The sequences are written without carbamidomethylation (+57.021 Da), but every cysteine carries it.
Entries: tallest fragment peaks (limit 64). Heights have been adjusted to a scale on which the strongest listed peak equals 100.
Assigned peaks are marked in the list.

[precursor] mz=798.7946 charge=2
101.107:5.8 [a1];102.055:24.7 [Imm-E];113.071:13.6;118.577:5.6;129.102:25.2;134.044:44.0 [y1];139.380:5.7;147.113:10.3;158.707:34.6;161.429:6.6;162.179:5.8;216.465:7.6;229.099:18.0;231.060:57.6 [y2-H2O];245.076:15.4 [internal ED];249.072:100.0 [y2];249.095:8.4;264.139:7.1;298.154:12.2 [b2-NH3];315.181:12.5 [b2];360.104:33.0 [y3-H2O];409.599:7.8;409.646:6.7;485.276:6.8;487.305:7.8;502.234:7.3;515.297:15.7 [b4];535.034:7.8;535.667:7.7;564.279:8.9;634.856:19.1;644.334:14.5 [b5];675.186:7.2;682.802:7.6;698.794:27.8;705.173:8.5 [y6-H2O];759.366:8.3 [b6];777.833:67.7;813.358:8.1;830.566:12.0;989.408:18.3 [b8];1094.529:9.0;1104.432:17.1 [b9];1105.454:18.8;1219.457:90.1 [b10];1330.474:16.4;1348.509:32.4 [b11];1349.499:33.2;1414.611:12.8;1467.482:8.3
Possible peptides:
1. KWSLEDDDDDEDD	99%
Precursor error: -0.0 ppm
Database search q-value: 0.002
Protein match: Probable ATP-dependent RNA helicase DDX46 (DDX46, Q7L014)
Neutral mass: 1595.575 Da
Peptide ends: one end was not made by the enzyme
Order not shown by the fragments: K1-W2, S3-L4

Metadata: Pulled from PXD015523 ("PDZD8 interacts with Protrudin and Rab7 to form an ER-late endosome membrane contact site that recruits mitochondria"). The sample was prepared from Homo sapiens. DSP-crosslinked HCT116 lysates; antibody pull-down on protein G magnetic beads, on-column trypsin digestion, C18 StageTips; 50 cm PepMap column, 140 min gradient, Q Exactive Plus, data-dependent top-10 HCD; MaxQuant/Andromeda peak lists. Enzyme: trypsin. For these measurements the instrument was Q Exactive Plus. The peak lists were processed by MaxQuant, which moves fragments of known charge to their 1+ m/z.